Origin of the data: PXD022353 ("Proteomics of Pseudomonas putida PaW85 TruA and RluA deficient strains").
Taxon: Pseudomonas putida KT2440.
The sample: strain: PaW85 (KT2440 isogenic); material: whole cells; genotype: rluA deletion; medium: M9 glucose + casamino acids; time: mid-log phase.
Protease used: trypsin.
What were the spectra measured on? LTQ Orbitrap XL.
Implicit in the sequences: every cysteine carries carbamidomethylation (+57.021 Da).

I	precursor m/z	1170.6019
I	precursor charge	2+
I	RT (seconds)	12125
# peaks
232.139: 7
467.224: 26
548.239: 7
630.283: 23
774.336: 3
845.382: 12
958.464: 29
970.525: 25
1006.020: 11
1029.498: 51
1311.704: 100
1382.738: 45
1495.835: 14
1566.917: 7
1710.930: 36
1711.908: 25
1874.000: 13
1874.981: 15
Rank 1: TEVHYGSALAPMLPILVSNDGR, fairly high
PTMs: none
Theoretical neutral mass: 2339.1944 Da
Intensity explained: 90%
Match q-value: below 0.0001
Measured neutral mass: 2339.189 Da
Peak labels: y2+ at 232.139, y5+ at 548.239, y9+ at 970.525, y12+ at 1311.704, y13+ at 1382.738, y14+ at 1495.835, y17+ at 1710.930, y18+ at 1874.000, y19++ at 1006.020, b4+ at 467.224, b5+ at 630.283, b7+ at 774.336, b8+ at 845.382, b9+ at 958.464, b10+ at 1029.498